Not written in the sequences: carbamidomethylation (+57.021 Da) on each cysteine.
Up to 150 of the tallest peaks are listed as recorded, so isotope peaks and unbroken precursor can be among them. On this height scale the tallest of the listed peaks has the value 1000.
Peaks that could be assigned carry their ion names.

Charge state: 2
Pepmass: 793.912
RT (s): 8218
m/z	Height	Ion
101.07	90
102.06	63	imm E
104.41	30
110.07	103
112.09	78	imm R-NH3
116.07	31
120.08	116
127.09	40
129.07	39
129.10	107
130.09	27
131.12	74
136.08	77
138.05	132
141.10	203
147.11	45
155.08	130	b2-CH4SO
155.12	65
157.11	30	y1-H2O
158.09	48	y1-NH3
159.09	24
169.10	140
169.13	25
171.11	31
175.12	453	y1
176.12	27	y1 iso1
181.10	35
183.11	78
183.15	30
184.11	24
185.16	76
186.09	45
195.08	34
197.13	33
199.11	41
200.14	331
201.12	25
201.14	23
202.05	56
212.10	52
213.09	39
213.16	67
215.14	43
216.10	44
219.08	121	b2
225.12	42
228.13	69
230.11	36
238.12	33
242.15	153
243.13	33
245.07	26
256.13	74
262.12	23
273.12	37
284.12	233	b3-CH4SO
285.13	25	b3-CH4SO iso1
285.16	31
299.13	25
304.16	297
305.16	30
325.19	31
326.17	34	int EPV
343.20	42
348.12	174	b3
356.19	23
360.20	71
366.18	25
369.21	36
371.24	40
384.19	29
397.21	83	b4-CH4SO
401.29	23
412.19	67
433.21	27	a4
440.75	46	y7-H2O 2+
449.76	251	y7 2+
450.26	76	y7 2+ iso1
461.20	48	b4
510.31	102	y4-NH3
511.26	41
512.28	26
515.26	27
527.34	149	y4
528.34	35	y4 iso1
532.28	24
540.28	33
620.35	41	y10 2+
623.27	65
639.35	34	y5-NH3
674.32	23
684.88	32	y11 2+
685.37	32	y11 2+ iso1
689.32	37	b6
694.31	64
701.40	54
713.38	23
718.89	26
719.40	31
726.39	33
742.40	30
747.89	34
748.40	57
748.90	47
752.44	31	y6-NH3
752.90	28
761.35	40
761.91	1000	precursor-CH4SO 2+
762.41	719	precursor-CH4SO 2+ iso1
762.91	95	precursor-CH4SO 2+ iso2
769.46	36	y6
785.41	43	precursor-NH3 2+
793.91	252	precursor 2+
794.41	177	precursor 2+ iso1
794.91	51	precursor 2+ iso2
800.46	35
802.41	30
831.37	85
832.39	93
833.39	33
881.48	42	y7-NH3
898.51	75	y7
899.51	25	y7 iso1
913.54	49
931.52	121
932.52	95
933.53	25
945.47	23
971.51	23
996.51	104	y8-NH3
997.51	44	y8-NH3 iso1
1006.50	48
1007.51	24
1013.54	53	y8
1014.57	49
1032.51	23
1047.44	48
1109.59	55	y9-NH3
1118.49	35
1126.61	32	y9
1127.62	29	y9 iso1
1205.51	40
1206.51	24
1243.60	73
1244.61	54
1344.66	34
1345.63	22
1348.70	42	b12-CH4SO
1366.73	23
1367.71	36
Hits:
1) AM(ox)EIIDELEPVRR, probability 99%
Modifications: oxidation on M2; Formula: C67H115N19O23S; Organism: Bordetella bronchiseptica
Apparently also in the isolation window: NLPASQGVFNM(ox)SATDHAGFDER [z=3] - 228.13 [b2], 304.16 [y2], 325.19 [b3], 623.27 [y5], 694.31 [y6], 831.37 [y7], 1047.44 [y9], 1118.49 [y10], 1205.51 [y11]

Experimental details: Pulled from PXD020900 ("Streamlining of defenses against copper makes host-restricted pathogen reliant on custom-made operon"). The sample was taken from Bordetella bronchiseptica. Conditions of this sample: material: cells; medium: Stainer-Scholte medium. The digestion used trypsin. Instrument = Q Exactive.